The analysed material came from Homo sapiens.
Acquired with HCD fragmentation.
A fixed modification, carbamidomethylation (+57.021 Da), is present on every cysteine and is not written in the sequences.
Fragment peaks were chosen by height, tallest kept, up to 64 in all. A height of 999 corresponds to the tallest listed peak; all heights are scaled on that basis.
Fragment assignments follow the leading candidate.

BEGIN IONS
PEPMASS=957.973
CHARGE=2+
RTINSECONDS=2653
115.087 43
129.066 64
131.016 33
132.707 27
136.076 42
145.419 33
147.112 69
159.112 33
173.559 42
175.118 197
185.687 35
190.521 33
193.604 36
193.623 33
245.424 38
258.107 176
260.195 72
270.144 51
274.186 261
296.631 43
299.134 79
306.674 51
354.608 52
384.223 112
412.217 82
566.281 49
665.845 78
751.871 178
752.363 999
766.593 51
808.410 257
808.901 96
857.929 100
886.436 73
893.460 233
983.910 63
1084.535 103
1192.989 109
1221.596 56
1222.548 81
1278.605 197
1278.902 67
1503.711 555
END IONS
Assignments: 175.118: y1 +R | 274.186: y2 +V | 808.410: y6 | 1084.535: y8 +EF | 1221.596: y9 +H | 1278.605: y10 +G | 1503.711: y12 +PQ | 752.363: y12++ | 808.901: y13++ +L | 299.134: b4 | 412.217: b5 +L | 384.223: a5 | 136.076: immonium Y
Potential peptides:
1. SGGPLPQGHEFELYEVR | 99%
Modifications: none | Calculated mass: 1913.9272 Da | Share of listed intensity explained: 60% | Protein match: Carbonic anhydrase-related protein (CA8, P35219) | Position in protein: 100-116 | Taxon: Homo sapiens | Precursor neutral mass: 1913.931 Da